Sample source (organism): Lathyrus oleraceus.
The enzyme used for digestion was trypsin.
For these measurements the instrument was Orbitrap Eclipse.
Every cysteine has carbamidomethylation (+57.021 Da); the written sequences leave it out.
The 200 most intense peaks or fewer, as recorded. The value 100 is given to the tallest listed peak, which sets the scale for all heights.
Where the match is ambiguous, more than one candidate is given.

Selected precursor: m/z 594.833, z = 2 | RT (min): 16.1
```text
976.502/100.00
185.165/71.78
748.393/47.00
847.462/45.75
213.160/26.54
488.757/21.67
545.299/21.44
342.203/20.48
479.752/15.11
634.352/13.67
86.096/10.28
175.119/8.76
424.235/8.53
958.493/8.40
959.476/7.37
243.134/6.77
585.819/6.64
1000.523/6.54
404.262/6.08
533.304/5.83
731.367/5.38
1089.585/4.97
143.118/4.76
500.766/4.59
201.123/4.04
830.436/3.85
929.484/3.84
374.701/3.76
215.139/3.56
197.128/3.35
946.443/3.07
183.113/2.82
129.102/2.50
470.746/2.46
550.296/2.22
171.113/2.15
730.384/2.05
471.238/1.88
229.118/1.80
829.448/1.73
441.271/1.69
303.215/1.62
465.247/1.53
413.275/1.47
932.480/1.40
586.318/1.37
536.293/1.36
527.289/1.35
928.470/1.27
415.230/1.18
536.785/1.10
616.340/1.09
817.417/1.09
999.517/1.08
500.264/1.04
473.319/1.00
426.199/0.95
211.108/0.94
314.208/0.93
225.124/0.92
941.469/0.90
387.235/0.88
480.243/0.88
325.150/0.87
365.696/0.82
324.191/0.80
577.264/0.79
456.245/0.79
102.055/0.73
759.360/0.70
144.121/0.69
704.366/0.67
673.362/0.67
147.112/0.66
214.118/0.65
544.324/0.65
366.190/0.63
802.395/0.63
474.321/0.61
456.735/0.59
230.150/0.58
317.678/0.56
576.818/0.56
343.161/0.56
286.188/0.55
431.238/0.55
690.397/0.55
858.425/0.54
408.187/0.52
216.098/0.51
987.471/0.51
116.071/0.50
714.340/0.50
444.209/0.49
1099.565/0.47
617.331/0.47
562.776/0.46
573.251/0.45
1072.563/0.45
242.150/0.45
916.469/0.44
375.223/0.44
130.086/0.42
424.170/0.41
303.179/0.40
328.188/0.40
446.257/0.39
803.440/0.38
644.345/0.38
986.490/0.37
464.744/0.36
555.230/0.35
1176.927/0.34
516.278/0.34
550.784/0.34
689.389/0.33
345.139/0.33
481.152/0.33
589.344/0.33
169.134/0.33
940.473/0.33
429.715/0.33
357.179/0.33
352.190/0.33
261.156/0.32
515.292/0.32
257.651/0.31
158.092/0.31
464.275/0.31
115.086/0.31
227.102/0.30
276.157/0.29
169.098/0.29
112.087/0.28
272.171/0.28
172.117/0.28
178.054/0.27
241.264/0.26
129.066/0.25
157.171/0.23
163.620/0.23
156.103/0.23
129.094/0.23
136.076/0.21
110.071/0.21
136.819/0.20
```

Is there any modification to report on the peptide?
No reportable modification.

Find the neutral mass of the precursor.
1187.651 Da [(m/z − 1.00728) × 2].

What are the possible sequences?
VIEVNTETKR
Confidence in the match: confident, 99%

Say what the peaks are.
86.096	imm L/I
102.055	imm E
112.087	imm R-17
158.092	y1-17
175.119	y1
185.165	a2
201.123	int(EV-28)
211.108	int(EV-18)
213.160	b2
214.118	int(VN)
215.139	int(IE-28)
216.098	int(NT)
225.124	int(IE-18)
229.118	int(EV)
230.150	int(TK)
243.134	int(IE)
286.188	y2-17
303.215	y2
314.208	a3
317.678	y5^2
324.191	b3-18
325.150	int(EVN-18)
342.203	b3
343.161	int(EVN)
345.139	int(NTE)
365.696	y6-18^2
366.190	y6-17^2
374.701	y6^2
387.235	y3-17
404.262	y3
413.275	a4
415.230	y7-18^2
424.235	y7^2
441.271	b4
444.209	int(EVNT)
456.245	int(IEVN)
479.752	y8-18^2
480.243	y8-17^2
488.757	y8^2
515.292	y4-18
516.278	y4-17
533.304	y4
536.293	y9-18^2
536.785	y9-17^2
545.299	y9^2
616.340	y5-18
617.331	y5-17
634.352	y5
730.384	y6-18
731.367	y6-17
748.393	y6
829.448	y7-18
830.436	y7-17
847.462	y7
958.493	y8-18
959.476	y8-17
976.502	y8
1072.563	y9-17
1089.585	y9